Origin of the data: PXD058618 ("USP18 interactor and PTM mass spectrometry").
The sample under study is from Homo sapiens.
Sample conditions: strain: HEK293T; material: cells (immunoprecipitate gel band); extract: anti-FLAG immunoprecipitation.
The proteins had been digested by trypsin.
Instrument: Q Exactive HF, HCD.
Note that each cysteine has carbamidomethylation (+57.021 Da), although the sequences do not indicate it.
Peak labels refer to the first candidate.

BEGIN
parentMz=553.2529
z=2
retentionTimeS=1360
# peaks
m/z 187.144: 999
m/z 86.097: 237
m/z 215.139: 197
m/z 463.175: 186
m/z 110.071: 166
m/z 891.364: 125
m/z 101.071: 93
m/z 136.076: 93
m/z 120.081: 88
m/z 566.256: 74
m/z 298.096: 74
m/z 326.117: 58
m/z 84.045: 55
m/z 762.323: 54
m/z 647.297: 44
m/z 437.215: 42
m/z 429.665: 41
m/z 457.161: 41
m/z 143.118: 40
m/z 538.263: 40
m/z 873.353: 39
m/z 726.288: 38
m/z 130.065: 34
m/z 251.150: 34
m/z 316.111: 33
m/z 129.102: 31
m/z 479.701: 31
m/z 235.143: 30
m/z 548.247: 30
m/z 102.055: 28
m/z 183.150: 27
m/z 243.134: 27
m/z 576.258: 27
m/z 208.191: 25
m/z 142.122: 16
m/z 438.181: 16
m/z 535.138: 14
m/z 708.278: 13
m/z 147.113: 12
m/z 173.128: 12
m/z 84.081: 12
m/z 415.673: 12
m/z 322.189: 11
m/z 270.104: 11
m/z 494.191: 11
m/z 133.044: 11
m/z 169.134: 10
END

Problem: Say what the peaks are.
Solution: y2 at 326.12 | y3 at 463.18 | y4 at 576.26 | y5 at 647.30 | y6 at 762.32 | y7 at 891.36 | b2 at 215.14 | y7-H2O at 873.35 | a2 at 187.14 | int. LE at 243.13 | int. LH at 251.15 | int. HC-CO at 270.10 | int. HC at 298.10 | int. EDA at 316.11 | int. ALH at 322.19 | int. DALH at 437.22 | imm E-H2O at 84.05 | imm L/I at 86.10 | imm E at 102.06 | imm H at 110.07 | imm F at 120.08 | imm C(cam) at 133.04

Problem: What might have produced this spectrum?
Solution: TLEDALHCF
Est. probability: 99%

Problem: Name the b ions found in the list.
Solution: b2.

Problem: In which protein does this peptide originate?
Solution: Ubl carboxyl-terminal hydrolase 18 (USP18, Q9UMW8), residues 208 to 216.

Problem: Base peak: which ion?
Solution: The ion a2 gives the peak at m/z 187.144; it corresponds to the first 2 residues (TL), charge 1+, minus CO.

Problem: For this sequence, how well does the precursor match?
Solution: Calculated m/z: 553.2528; error: +0.2 ppm.